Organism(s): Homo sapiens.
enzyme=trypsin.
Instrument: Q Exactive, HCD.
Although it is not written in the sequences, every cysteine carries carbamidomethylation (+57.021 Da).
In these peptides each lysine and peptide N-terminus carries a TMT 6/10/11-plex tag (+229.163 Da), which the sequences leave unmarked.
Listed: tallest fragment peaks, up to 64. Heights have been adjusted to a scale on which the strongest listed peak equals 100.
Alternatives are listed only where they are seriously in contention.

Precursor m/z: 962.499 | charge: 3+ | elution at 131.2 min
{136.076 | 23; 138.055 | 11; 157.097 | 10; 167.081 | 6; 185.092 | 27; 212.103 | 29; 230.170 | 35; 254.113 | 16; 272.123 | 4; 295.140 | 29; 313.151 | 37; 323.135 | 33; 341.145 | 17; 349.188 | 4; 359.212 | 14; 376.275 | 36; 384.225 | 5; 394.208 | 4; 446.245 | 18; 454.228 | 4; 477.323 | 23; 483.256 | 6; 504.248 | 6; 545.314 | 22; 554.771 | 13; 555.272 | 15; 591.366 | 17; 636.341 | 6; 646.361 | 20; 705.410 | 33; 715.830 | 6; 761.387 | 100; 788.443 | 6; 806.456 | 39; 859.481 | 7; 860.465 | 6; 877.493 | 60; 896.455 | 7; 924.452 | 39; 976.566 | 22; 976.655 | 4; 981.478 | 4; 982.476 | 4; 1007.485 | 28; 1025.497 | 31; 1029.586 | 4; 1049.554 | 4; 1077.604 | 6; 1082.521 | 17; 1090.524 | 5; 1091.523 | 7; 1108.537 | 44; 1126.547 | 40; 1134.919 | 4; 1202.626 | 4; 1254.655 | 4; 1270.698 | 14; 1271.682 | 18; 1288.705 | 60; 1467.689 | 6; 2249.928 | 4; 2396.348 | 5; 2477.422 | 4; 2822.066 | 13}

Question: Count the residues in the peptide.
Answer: It contains 23 residues.

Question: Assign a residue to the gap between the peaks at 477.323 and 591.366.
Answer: Difference 114.043, in line with asparagine (N) (residue mass 114.043).

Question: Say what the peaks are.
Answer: 376.275 (y1 +K); 477.323 (y2 +T); 591.366 (y3 +N); 705.410 (y4 +N); 806.456 (y5 +T); 877.493 (y6 +A); 976.566 (y7 +V); 1077.604 (y8 +T); 1288.705 (y10 +PN); 359.212 (b1 +E); 446.245 (b2 +S); 545.314 (b3 +V); 646.361 (b4 +T); 761.387 (b5 +D); 924.452 (b6 +Y); 1025.497 (b7 +T); 1126.547 (b8 +T); 859.481 (y6-H2O); 860.465 (y6-NH3); 1270.698 (y10-H2O); 1271.682 (y10-NH3); 636.341 (y10-NH3++); 1007.485 (b7-H2O); 1108.537 (b8-H2O); 896.455 (a6); 157.097 (internal-PS-CO); 167.081 (internal-PS-H2O); 185.092 (internal-PS); 212.103 (internal-PN); 254.113 (internal-PSS-H2O); 272.123 (internal-PSS); 295.140 (internal-PNT-H2O); 313.151 (internal-PNT); 483.256 (internal-PNTVA); 136.076 (immonium Y); 230.170 (tag ion)

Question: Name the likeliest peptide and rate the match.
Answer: ESVTDYTTPSSSLPNTVATNNTK
Probability correct: 0.99

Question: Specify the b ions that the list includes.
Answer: b1, b2, b3, b4, b5, b6, b7 and b8.

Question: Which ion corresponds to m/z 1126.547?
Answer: The ion at m/z 1126.547 is b8, corresponding to the first 8 residues (ESVTDYTT), charge 1+.